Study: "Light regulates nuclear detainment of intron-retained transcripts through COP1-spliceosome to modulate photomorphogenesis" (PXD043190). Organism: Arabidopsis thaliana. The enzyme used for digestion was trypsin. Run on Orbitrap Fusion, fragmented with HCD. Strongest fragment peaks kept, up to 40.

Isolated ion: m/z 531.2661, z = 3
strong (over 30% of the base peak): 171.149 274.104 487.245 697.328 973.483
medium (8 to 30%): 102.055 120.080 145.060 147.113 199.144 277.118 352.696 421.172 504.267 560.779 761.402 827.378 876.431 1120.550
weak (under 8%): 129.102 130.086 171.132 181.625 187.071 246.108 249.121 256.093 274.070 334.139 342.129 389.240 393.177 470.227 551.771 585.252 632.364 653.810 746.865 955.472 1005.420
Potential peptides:
1. VVSGEFPDEKDLEK	near certain, 99%
PTMs: none | Calculated monoisotopic mass: 1590.7777 Da | Error: -0.8 ppm | Intensity explained: 90% | Taxon: Arabidopsis thaliana | Measured neutral mass: 1590.776 Da | Order not shown by the fragments: G4-E5, L12-E13
Ion assignments: 147.113 y(1) +K; 389.240 y(3) +LE; 504.267 y(4) +D; 632.364 y(5) +K; 761.402 y(6) +E; 876.431 y(7) +D; 973.483 y(8) +P; 487.245 y(8)(2+); 1120.550 y(9) +F; 560.779 y(9)(2+); 653.810 y(11)(2+) +GE; 697.328 y(12)(2+) +S; 746.865 y(13)(2+) +V; 199.144 b(2) +VV; 129.102 y(1)-H2O; 130.086 y(1)-NH3; 955.472 y(8)-H2O; 551.771 y(9)-H2O(2+); 171.149 a(2); 145.060 internal SG; 187.071 internal GE; 249.121 internal EF-CO; 256.093 internal SGE-H2O; 274.104 internal SGE; 277.118 internal EF; 334.139 internal GEF; 342.129 internal PDE; 421.172 internal SGEF; 470.227 internal PDEK; 585.252 internal PDEKD; 102.055 imm E; 120.080 imm F